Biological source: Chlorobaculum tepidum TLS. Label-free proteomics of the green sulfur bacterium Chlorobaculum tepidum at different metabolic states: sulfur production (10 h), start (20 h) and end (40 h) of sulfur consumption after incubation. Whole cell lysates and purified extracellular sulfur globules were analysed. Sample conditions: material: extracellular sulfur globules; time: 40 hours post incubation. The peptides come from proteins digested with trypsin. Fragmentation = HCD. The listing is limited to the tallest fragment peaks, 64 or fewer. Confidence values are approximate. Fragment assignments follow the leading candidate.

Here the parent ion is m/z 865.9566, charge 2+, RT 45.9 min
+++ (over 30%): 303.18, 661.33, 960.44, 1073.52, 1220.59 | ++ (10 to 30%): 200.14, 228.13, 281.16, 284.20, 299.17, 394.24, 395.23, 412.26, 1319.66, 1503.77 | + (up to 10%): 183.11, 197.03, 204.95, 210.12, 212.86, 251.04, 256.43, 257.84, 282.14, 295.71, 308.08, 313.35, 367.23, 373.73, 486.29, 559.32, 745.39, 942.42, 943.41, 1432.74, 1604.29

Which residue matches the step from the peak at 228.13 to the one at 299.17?
That is a gap of 71.04, so it matches alanine (A) (residue mass 71.04).

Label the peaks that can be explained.
200.14 = a2 | 210.12 = b2-H2O | 228.13 = b2 | 281.16 = b3-H2O | 282.14 = b3-NH3 | 284.20 = internal VAL | 299.17 = b3 | 303.18 = y3 | 394.24 = b4-H2O | 395.23 = b4-NH3 | 412.26 = b4 | 661.33 = y7 | 942.42 = y10-H2O | 943.41 = y10-NH3 | 960.44 = y10 | 1073.52 = y11 | 1220.59 = y12 | 1319.66 = y13 | 1432.74 = y14 | 1503.77 = y15

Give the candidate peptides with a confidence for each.
1) QVALVFLPSDSGVDGAR: secure

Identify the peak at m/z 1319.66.
m/z 1319.66 represents y13, namely the last 13 residues (VFLPSDSGVDGAR), charge 1+.

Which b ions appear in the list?
b2, b3 and b4.

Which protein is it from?
BchE/P-methylase family protein (CT0072, Q8KG96), residues 6 to 22.

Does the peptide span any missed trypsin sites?
None present.